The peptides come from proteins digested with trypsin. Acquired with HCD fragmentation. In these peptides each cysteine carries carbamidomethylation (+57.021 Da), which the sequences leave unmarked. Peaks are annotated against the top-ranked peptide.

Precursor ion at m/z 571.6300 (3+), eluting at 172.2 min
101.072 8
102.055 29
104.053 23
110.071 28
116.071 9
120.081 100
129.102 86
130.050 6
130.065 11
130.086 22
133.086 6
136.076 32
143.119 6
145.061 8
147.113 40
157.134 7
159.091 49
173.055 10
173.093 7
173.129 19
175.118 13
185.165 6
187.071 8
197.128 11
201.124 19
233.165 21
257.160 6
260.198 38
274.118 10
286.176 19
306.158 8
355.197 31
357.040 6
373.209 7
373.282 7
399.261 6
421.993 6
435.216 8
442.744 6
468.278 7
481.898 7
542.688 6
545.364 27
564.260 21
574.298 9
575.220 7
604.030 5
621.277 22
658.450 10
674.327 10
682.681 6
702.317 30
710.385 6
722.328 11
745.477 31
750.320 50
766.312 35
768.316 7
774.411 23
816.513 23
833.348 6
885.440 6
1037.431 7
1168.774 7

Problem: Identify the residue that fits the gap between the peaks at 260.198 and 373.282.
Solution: The separation is 113.084, consistent with leucine or isoleucine (L/I) at residue mass 113.084.

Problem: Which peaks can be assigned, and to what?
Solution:
ion	m/z
y1	147.113
y2	260.198
y3	373.282
y5	545.364
y6	658.450
y7	745.477
y8	816.513
b3	435.216
b4	564.260
b5	621.277
b6	750.320
y1-H2O	129.102
y1-NH3	130.086
b4-NH3 2+	274.118
b9-H2O	1037.431
a6	722.328
int. LTA	286.176
int. ASLT	373.209
int. LTAI	399.261
E immonium	102.055
M immonium	104.053
F immonium	120.081

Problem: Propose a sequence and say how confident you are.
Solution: RMFEGEM[+15.9949]ASLTAILK
Estimated probability: 99%